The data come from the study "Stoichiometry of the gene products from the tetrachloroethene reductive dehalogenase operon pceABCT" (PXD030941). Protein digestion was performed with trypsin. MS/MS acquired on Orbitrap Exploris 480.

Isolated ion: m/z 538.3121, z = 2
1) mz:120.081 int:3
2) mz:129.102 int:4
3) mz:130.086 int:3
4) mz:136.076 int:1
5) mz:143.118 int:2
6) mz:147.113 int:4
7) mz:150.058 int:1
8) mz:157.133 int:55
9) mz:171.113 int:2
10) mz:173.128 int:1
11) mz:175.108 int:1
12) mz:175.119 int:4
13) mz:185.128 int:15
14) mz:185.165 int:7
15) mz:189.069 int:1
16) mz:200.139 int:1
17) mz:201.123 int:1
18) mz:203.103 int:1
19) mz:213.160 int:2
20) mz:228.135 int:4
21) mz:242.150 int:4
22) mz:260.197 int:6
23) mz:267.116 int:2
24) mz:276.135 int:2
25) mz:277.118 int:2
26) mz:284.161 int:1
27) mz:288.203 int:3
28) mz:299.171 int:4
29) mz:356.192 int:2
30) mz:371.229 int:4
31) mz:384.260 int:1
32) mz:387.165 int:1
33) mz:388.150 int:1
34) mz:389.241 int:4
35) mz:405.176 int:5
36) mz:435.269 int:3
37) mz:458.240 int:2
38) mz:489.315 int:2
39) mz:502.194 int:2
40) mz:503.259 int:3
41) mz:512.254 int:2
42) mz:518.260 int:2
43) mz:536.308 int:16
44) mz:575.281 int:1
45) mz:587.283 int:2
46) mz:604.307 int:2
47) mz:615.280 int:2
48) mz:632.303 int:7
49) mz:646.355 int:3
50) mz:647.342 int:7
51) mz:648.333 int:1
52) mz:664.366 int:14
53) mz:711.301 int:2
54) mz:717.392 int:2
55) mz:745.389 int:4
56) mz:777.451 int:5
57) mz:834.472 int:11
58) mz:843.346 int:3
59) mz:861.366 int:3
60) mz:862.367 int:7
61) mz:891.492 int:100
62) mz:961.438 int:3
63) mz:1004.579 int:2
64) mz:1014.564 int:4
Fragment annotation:
ion	m/z
imm. F	120.08
y1-H2O	129.10
y1-NH3	130.09
int(LG-CO)	143.12
y1	147.11
a2	157.13
int(LG)	171.11
b2	185.13
int(LGG)	228.14
b3	242.15
y2	260.20
int(QF)	276.14
int(FE)	277.12
b4	299.17
int(GGIQ)	356.19
y3-H2O	371.23
int(QFE-H2O)	387.17
y3	389.24
int(QFE)	405.18
int(IQFE)	518.26
y4	536.31
y5-H2O	646.36
y5-NH3	647.34
y5	664.37
y6	777.45
y7	834.47
y8	891.49
y9	1004.58
Interpretation: ALGGIQFELK, 99%
Modified residues: none
Formula: C50H82N12O14
Explained intensity: 76%
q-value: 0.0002
Residues the ladder does not order: none